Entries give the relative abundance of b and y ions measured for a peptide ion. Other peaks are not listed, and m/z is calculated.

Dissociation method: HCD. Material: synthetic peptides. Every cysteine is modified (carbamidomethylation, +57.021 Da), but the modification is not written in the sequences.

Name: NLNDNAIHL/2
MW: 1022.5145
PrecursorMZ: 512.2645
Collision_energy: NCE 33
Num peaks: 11
132.102 20 y1
228.134 220 b2
269.161 999 y2
342.177 20 b3
382.245 140 y3
453.282 90 y4
457.204 10 b4
567.325 120 y5
682.352 160 y6
796.395 589 y7
909.479 20 y8

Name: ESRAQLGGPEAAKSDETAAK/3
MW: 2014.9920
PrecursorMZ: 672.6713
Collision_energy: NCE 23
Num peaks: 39
147.113 451 y1
218.150 322 y2
289.187 97 y3
373.183 64 b3
390.235 290 y4
400.206 64 b8^2
425.219 274 y8^2
444.220 32 b4
448.733 64 b9^2
460.738 258 y9^2
496.256 532 y10^2
513.254 435 b10^2
519.277 258 y5
548.773 500 b11^2
572.279 145 b5
584.291 226 b12^2
609.304 403 y12^2
634.304 113 y6
637.815 226 y13^2
648.339 322 b13^2
666.326 419 y14^2
685.363 290 b6
691.855 145 b14^2
721.336 999 y7
722.868 64 y15^2
742.384 226 b7
749.368 483 b15^2
799.406 419 b8
813.890 242 b16^2
822.415 64 y17^2
849.431 435 y8
864.413 97 b17^2
899.932 290 b18^2
920.468 322 y9
935.451 435 b19^2
991.505 161 y10
1025.501 209 b10
1096.538 177 b11
1167.575 306 b12

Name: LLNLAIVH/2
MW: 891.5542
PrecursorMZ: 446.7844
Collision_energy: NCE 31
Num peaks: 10
156.077 210 y1
227.175 60 b2
255.145 210 y2
333.700 50 y6^2
341.218 50 b3
368.229 80 y3
439.266 100 y4
552.350 60 y5
666.393 200 y6
779.477 999 y7

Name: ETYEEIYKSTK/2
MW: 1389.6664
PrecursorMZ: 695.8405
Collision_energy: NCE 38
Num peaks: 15
147.113 360 y1
231.098 370 b2
248.160 290 y2
335.193 999 y3
370.221 20 y6^2
394.161 140 b3
463.287 649 y4
523.203 110 b4
580.795 50 y9^2
626.351 949 y5
652.246 50 b5
739.435 519 y6
868.477 589 y7
997.520 559 y8
1160.583 210 y9

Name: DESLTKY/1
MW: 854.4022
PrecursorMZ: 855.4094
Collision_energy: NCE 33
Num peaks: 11
182.081 170 y1
245.077 549 b2
310.176 759 y2
332.109 999 b3
411.224 519 y3
445.193 180 b4
524.308 110 y4
546.241 390 b5
611.340 190 y5
674.336 50 b6
740.383 80 y6

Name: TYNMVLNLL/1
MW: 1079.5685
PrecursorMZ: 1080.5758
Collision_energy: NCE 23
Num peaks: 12
245.186 10 y2
359.229 20 y3
379.161 90 b3
472.313 70 y4
510.202 220 b4
571.381 40 y5
609.270 400 b5
702.422 20 y6
722.354 300 b6
816.465 40 y7
836.397 260 b7
949.481 999 b8